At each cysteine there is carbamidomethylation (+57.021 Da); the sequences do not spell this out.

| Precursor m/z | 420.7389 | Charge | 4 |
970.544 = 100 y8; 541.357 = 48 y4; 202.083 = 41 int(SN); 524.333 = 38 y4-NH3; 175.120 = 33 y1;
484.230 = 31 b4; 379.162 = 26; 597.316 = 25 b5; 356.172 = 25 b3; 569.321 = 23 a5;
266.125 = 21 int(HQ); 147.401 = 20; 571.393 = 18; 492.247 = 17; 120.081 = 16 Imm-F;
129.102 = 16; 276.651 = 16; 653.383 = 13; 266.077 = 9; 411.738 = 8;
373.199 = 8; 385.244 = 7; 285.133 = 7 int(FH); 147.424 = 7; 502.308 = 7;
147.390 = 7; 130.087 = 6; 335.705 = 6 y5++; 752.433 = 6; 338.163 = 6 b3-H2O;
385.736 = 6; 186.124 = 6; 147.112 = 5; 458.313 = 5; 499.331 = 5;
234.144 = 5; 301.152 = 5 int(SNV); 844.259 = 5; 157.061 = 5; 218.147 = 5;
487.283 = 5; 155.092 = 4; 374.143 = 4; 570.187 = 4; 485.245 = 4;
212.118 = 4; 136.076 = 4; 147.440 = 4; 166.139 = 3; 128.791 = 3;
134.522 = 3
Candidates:
  AFHQLISNVEPLRR (prob. 0.99)
Modified residues: none
Formula: C75H122N24O20
Error: -0.1 ppm
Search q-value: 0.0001
Measured neutral mass: 1678.926 Da
Residues whose order the peaks leave open: A1-H3, S7-V9, P11-R13

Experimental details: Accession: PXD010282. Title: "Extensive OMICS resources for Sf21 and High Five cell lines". The study's record names Spodoptera frugiperda and Trichoplusia ni. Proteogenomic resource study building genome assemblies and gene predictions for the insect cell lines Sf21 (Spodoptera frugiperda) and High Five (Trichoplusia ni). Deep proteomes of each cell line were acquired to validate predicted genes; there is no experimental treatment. Conditions of this sample: strain: High Five; material: cells; extract: tryptic peptides, high pH reversed-phase prefractionated; method: MaxQuant Andromeda peak list, HCD FTMS. The digest was prepared with trypsin. Fragments with a clear isotope pattern were recalculated as singly charged ions.